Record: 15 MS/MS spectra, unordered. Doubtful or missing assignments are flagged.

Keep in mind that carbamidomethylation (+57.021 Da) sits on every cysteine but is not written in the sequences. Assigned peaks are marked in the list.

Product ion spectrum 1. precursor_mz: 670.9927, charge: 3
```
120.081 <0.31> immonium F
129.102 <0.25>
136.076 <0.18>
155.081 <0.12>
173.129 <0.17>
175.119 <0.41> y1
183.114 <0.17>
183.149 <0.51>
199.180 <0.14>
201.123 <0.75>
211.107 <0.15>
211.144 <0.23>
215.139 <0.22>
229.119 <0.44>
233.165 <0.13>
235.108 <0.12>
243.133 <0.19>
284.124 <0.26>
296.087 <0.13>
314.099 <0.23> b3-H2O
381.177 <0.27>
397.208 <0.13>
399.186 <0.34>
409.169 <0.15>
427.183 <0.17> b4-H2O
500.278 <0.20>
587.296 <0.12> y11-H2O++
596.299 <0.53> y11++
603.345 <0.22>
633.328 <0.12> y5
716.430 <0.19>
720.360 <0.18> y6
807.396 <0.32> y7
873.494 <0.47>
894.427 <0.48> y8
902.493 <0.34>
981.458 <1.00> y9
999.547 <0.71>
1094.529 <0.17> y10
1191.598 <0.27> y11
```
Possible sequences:
* EN[Deamidated]SLLFDPLSSSSSNKER [90%]
Elemental formula: C84H135N23O34

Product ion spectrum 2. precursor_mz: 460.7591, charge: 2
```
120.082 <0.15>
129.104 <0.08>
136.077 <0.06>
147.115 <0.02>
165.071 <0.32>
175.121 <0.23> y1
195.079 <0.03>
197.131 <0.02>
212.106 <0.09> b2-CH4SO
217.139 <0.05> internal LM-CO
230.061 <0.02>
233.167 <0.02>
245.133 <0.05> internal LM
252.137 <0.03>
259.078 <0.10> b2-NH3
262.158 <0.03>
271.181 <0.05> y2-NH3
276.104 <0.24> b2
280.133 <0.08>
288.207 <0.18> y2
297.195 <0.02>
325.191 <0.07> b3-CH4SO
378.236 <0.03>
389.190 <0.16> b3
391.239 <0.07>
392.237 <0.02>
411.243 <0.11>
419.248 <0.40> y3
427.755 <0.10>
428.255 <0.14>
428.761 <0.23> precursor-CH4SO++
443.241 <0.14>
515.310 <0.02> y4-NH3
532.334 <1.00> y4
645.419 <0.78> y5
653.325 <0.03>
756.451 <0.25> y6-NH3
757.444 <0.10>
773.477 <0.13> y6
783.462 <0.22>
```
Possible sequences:
* M[Oxidation]QILMIR [99%]
Elemental formula: C39H73N11O10S2

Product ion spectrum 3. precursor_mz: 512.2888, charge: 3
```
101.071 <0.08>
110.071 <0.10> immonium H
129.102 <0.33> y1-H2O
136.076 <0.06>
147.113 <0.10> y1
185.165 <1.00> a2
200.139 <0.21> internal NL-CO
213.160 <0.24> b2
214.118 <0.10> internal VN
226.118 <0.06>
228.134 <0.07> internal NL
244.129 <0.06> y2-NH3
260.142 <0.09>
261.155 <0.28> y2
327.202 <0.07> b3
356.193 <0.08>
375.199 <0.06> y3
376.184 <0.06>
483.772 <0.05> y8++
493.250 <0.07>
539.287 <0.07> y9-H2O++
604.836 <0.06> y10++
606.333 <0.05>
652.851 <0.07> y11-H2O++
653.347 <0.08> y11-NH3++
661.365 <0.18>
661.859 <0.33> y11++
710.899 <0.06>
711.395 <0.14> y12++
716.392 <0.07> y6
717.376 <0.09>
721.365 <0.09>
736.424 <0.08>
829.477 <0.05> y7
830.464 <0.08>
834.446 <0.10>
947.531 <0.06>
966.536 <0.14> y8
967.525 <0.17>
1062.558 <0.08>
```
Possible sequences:
* LVNLQ[Deamidated]HLDLLNNK [85%]
* LVNLQHLDLLN[Deamidated]NK [10%]
The peaks do not settle the modification site.
Elemental formula: C68H115N19O21

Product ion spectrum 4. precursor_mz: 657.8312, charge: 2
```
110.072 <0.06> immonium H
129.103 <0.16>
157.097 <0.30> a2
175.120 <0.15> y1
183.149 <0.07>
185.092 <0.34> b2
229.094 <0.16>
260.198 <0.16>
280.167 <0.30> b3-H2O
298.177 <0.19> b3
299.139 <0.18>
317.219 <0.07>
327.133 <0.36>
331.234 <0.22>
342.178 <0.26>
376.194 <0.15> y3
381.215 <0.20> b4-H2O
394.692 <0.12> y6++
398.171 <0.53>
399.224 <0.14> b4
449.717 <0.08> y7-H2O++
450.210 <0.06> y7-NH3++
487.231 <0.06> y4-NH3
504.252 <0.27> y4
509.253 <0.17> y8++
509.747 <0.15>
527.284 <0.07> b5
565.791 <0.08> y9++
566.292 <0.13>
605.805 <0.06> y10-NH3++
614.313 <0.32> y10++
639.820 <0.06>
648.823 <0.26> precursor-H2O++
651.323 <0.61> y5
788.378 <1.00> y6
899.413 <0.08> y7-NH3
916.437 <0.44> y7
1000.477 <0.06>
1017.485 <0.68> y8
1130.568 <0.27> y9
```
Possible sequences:
* SPLTQHFQNSR [99%]
Elemental formula: C56H87N19O18

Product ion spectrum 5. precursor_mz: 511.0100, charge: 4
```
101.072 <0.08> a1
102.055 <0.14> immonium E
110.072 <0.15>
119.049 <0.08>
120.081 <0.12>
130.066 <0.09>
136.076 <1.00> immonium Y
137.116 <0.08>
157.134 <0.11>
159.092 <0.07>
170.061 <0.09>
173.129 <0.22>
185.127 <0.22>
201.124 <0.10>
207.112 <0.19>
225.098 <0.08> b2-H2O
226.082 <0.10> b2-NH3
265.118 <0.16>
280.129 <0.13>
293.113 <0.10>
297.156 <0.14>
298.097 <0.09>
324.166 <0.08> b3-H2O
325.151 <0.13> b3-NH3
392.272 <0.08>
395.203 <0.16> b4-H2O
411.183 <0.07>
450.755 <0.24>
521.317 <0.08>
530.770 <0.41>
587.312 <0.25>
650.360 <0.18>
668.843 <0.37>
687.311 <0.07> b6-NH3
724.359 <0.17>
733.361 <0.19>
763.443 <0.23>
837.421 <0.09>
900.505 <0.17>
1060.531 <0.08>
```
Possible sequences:
* QNVAYQYLCRLEEAKR [60%]

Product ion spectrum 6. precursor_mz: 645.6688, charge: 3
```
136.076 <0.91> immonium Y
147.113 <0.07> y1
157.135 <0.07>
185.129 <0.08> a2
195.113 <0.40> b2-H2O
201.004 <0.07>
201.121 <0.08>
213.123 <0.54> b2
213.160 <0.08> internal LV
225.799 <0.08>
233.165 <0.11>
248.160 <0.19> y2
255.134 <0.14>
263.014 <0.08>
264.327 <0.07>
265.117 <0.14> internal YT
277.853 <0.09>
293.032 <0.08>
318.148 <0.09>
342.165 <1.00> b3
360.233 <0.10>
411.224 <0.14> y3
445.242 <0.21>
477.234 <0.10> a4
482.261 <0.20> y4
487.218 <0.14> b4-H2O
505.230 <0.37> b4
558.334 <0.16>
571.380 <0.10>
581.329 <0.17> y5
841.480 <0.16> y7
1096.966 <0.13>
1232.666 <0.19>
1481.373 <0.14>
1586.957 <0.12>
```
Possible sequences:
* [Acetyl]-LGEYYLQNAFLVAYTK [99%]
Elemental formula: C93H135N19O26

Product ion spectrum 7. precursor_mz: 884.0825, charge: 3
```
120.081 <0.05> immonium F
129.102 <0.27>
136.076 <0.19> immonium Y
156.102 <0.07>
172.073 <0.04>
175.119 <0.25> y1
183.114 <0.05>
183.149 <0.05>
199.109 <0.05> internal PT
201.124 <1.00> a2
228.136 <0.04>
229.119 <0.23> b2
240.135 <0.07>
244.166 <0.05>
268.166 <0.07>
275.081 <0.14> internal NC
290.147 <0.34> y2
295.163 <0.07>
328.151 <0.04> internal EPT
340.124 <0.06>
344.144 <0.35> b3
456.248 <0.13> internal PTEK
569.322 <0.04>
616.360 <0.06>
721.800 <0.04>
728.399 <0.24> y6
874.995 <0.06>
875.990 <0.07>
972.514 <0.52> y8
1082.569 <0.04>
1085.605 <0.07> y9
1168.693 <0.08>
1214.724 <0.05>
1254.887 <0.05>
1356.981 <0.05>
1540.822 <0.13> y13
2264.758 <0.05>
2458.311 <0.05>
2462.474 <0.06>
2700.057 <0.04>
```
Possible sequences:
* DIN[Deamidated]AYNCEEPTEKLPFPIIDDR [85%]
Elemental formula: C116H176N28O41S

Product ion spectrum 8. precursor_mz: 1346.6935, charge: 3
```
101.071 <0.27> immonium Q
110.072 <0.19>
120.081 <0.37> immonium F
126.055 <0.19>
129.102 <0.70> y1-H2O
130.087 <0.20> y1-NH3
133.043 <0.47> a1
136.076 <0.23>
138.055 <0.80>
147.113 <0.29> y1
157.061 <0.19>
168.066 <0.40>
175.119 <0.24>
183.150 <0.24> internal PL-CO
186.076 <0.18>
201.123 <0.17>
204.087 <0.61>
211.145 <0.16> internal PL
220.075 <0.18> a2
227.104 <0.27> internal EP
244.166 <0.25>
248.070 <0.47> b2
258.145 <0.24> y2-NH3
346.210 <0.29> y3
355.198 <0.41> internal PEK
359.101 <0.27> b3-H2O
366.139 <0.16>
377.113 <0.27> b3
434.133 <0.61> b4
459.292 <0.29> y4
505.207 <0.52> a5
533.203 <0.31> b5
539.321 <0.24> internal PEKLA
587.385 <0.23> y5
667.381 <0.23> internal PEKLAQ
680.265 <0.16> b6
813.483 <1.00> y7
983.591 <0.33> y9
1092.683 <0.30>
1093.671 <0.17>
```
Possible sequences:
* CSEGVFLLTTTPRPVIVEPLEQ[Deamidated]LDDEDGLPEKLAQK [70%]
* CSEGVFLLTTTPRPVIVEPLEQLDDEDGLPEKLAQK via the M+1 peak [20%]
The 1 Da shift has two readings: isotope or deamidation.

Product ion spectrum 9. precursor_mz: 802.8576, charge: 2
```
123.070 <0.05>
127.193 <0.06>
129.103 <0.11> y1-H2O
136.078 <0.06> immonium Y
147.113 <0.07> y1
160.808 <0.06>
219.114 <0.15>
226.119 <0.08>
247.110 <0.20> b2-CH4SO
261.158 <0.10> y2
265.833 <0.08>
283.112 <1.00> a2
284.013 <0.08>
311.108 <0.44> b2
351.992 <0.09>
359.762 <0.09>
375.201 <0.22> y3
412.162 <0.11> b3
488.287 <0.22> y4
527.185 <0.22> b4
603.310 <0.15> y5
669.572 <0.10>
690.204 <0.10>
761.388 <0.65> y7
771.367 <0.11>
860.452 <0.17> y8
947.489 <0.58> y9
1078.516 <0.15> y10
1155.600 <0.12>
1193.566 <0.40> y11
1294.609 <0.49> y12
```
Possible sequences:
* M[Oxidation]YTDMSVSADLNNK [99%]
Elemental formula: C65H105N17O26S2

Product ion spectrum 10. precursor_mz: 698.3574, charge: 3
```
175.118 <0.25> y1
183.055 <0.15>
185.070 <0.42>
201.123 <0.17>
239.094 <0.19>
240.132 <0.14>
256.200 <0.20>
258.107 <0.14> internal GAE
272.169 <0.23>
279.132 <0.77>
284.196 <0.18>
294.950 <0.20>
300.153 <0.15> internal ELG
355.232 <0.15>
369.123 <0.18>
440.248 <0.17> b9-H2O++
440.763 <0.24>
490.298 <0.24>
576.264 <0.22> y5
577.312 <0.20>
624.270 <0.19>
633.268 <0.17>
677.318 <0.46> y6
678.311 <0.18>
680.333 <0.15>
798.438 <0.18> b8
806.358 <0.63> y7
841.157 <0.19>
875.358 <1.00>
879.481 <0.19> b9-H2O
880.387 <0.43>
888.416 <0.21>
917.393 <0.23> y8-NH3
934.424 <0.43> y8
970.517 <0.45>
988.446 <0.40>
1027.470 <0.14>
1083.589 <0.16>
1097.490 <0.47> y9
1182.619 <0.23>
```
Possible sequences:
* [Acetyl]-LGAELGKSVVYQETNGETR [85%]
Elemental formula: C89H145N25O33

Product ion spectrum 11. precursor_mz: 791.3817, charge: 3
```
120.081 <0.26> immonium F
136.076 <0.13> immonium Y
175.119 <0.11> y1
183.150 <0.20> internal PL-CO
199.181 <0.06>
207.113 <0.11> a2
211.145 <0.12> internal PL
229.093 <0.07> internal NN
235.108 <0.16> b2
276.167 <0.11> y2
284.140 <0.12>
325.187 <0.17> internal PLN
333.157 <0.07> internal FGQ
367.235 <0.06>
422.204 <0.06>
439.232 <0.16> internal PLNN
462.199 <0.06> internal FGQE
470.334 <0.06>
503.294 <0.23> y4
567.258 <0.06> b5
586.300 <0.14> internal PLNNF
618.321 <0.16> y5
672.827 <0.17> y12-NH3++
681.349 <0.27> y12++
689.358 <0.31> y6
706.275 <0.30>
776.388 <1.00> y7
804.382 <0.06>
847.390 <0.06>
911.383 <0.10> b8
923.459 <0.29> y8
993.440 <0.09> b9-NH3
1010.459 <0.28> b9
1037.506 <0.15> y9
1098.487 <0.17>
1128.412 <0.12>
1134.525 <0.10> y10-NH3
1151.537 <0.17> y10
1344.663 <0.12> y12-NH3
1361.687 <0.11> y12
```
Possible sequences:
* YAFGQETNVPLNNFSADQVTR via the M+1 peak [90%]
Elemental formula: C104H155N29O35

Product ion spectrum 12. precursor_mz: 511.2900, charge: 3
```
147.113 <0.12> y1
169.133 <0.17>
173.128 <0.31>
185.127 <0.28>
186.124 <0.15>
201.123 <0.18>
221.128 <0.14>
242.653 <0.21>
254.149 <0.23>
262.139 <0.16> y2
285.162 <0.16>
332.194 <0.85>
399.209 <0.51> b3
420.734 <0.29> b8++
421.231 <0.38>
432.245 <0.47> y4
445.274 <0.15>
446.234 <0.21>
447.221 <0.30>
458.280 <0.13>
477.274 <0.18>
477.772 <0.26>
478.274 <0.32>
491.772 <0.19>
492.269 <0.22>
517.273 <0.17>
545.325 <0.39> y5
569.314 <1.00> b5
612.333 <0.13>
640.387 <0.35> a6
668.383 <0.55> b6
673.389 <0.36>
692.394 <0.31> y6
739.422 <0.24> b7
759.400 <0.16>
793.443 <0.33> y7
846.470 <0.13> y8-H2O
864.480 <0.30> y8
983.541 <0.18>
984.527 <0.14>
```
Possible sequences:
* RQNIGVATFIGLDK [99%]
Elemental formula: C68H114N20O20

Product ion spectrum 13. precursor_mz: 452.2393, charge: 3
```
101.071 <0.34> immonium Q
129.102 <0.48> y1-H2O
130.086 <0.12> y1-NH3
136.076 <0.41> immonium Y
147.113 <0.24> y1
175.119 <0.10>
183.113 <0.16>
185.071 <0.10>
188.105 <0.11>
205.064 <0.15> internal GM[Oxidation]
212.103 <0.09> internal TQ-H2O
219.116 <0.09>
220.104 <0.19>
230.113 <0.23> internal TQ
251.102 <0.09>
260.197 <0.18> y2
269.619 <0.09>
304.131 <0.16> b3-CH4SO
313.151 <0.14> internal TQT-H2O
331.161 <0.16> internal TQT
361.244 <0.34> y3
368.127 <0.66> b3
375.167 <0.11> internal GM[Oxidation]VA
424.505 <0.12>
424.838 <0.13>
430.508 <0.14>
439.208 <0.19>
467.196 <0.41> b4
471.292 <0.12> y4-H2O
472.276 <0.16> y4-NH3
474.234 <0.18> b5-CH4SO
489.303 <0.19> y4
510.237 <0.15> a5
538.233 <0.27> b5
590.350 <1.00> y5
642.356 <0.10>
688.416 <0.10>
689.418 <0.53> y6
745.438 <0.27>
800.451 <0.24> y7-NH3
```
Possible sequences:
* YGM[Oxidation]VAQVTQTLK [99%]
Elemental formula: C59H99N15O19S

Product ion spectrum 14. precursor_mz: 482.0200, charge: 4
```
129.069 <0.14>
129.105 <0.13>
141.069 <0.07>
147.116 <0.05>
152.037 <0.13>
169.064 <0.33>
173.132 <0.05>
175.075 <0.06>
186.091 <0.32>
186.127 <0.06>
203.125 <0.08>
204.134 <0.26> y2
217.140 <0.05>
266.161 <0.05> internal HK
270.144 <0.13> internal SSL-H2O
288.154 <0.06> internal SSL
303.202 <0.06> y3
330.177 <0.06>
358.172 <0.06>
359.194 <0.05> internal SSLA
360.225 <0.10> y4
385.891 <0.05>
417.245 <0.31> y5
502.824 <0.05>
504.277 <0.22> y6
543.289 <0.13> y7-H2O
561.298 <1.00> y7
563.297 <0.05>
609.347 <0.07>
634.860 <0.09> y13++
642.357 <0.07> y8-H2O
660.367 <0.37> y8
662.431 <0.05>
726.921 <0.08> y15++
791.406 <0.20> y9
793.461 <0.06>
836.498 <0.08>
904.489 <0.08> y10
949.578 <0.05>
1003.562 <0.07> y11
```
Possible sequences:
* GQSSLALHKVIMVGSGGVGK [99%]
Elemental formula: C83H145N25O25S

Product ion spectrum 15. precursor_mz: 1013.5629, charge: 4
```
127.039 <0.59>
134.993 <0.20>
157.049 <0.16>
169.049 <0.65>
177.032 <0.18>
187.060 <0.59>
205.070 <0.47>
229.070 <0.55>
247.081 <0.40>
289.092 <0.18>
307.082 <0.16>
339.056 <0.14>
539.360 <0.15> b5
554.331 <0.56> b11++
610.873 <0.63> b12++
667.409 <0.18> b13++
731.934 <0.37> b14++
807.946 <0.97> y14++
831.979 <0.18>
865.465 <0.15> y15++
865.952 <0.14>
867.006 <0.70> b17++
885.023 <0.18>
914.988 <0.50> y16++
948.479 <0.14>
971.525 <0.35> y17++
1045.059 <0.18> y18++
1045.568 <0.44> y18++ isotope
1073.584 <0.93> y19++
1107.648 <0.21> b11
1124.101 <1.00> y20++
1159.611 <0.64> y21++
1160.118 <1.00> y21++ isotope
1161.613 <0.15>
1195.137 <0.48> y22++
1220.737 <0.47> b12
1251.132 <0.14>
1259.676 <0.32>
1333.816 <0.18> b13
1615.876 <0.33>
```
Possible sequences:
* IGLVRPGTALELLEAQAATGFIVDPVSNLRLPVEEAYK via the M+1 peak [90%]
Elemental formula: C184H301N47O55

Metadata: The sample was prepared from Homo sapiens. Digestion enzyme: trypsin. Acquired with HCD fragmentation.